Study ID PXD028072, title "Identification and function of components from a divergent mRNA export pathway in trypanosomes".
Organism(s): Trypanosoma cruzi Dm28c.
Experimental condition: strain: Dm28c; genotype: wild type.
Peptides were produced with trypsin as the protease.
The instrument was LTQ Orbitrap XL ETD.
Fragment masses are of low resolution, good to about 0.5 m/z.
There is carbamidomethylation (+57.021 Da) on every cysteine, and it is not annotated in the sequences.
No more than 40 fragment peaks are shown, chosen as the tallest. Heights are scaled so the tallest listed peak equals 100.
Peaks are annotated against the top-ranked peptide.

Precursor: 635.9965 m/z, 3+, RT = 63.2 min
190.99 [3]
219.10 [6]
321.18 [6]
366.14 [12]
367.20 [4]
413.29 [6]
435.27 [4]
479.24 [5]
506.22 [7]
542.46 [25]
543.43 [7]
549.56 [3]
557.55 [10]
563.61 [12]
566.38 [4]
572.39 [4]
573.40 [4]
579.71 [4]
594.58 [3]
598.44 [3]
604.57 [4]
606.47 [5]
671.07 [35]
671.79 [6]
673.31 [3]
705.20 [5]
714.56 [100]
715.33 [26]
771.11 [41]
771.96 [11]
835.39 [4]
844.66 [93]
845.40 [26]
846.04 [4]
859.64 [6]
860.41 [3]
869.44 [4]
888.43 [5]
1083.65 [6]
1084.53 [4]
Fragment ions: 413.29 y3, 673.31 y5, 1083.65 y9, 542.46 y9²⁺, 671.07 y12²⁺, 714.56 y13²⁺, 771.11 y14²⁺, 844.66 y15²⁺, 563.61 y15³⁺, 219.10 b2, 366.14 b3, 479.24 b4, 566.38 b5, 869.44 y7-H2O, 557.55 y15-H2O³⁺, 190.99 a2, 367.20 b3 13C, 1084.53 y9 13C
Call: AFFLSAGEPVDVFIHEK (prob. 99%)
Chemical formula: C91H132N20O25; Theoretical neutral mass: 1904.9672 Da; Precursor mass error: +0.2 ppm; Intensity explained: 71%; Bond coverage: 7 of 16; Precursor neutral mass: 1904.968 Da